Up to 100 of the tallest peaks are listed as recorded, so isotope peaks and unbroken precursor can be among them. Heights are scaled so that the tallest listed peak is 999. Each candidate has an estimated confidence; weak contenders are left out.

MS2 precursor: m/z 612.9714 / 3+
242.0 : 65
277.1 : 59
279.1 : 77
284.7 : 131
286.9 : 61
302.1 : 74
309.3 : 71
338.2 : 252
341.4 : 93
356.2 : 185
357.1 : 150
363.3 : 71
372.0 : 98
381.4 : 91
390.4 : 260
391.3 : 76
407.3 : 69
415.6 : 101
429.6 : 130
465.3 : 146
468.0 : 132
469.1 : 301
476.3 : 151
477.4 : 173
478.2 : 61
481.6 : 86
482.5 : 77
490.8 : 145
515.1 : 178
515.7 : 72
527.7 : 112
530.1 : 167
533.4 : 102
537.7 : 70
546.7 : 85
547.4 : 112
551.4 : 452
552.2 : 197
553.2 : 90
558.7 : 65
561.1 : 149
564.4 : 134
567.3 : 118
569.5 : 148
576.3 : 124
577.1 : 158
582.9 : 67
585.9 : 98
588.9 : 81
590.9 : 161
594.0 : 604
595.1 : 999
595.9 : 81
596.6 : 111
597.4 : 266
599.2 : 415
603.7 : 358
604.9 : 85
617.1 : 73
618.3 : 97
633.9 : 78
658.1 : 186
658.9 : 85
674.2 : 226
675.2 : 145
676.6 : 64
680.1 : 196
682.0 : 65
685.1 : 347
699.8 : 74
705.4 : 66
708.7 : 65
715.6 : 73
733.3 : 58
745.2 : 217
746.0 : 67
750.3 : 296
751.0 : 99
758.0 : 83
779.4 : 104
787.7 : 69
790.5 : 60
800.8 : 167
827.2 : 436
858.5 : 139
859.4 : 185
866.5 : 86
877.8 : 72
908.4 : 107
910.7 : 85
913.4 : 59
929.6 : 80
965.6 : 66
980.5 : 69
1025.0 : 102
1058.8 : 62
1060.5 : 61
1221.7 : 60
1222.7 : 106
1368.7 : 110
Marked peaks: 338.2 y_2, 469.1 y_3, 779.4 y_5, 390.4 y_5++, 908.4 y_6, 546.7 y_8++, 827.2 y_14++, 674.2 b_7, 745.2 b_8, 858.5 b_9, 429.6 b_9++, 929.6 b_10, 465.3 b_10++, 530.1 b_11++, 1221.7 b_12, 1368.7 b_13, 685.1 b_13++, 750.3 b_14++, 599.2 y_4-NH3, 537.7 y_8-H2O++
Sequence: LAPYTGAAIAEYFMYR (99%)
Modified residues: none
Formula: C87H125N19O23S
Intensity explained: 28%
Bond coverage: 9 of 15
Cleavage: one end was not made by the enzyme

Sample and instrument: The specimen is from Ceratopteris richardii. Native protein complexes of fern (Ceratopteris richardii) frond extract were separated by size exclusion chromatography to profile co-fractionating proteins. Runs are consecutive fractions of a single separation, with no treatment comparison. The sample: run type: fraction series; material: frond extract; extract: native extract, size exclusion chromatography. The peptides come from proteins digested with trypsin. Spectrometer: Orbitrap Fusion. Low-resolution MS/MS; allow 0.5 m/z on fragment masses.